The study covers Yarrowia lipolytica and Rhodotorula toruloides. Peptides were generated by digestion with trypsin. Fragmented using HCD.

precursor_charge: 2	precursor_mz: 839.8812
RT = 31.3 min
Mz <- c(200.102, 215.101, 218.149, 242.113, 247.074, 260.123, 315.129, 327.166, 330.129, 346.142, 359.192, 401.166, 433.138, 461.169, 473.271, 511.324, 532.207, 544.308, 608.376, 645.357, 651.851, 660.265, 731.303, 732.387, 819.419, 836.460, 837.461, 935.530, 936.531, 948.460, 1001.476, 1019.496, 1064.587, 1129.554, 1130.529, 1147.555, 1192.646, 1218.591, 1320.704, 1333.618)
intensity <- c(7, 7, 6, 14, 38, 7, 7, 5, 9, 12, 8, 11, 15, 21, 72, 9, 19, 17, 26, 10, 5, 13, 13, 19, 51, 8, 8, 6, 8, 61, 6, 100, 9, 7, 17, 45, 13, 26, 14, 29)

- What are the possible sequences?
  1. MDVDAQAESSTAPSAAK 99%

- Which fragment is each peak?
  200.102 is AQ internal, 215.101 is DV internal, 218.149 is y2, 242.113 is STA-H2O internal, 247.074 is b2, 260.123 is STA internal, 315.129 is DAQ internal, 327.166 is APSA internal, 330.129 is DVD internal, 346.142 is b3, 359.192 is y4-NH3, 401.166 is DVDA internal, 461.169 is b4, 473.271 is y5, 532.207 is b5, 544.308 is y6, 645.357 is y7, 660.265 is b6, 731.303 is b7, 732.387 is y8, 819.419 is y9, 948.460 is y10, 1019.496 is y11, 1129.554 is y12-H2O, 1130.529 is y12-NH3, 1147.555 is y12, 1218.591 is y13, 1333.618 is y14

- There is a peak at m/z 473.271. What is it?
  m/z 473.271 represents y5, namely the last 5 residues (PSAAK), charge 1+.

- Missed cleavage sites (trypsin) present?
  No.